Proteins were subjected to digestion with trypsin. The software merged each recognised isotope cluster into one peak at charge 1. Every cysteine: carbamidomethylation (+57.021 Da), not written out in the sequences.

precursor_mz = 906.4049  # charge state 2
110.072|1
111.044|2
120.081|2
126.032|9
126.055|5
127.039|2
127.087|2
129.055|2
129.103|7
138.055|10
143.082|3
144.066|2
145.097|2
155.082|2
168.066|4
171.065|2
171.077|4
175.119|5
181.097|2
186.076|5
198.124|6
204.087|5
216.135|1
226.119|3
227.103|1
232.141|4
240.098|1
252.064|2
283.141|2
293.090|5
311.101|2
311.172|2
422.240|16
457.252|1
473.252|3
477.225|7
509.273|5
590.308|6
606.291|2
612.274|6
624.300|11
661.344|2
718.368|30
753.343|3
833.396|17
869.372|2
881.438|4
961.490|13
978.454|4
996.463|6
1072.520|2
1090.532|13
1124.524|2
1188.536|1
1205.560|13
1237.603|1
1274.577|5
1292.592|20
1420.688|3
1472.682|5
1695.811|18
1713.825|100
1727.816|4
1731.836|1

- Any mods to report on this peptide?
  Yes. Modification entry: cyclisation to pyroglutamate on the N-terminus and phosphorylation on S3.

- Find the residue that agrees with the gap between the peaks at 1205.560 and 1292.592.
  With a residue mass of 87.032, serine (S) matches the gap of 87.032.

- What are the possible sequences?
  [Gln->pyro-Glu]-QLS[Phospho]KSDEKDGALGNMR, 99%

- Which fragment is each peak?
  - y1, 175.119
- KS-H2O internal, 198.124
- KS internal, 216.135
- b4-H3PO4, 422.240
- y4, 477.225
- b5-H3PO4, 509.273
- y5, 590.308
- b6-H3PO4, 624.300
- y6, 661.344
- y7, 718.368
- b7-H3PO4, 753.343
- y8, 833.396
- b8-H3PO4, 881.438
- y9, 961.490
- b9-H3PO4, 996.463
- y10-H2O, 1072.520
- y10, 1090.532
- b11-H3PO4, 1124.524
- y11-NH3, 1188.536
- y11, 1205.560
- b12-H3PO4, 1237.603
- y12-H2O, 1274.577
- y12, 1292.592
- y13, 1420.688

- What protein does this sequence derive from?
  Uncharacterized protein (A0A913XCH2), residues 2540 to 2555 (not unique: other genes encoding it, 1).

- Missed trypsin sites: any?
  Missed cleavage count: 2; located after K4 and K8.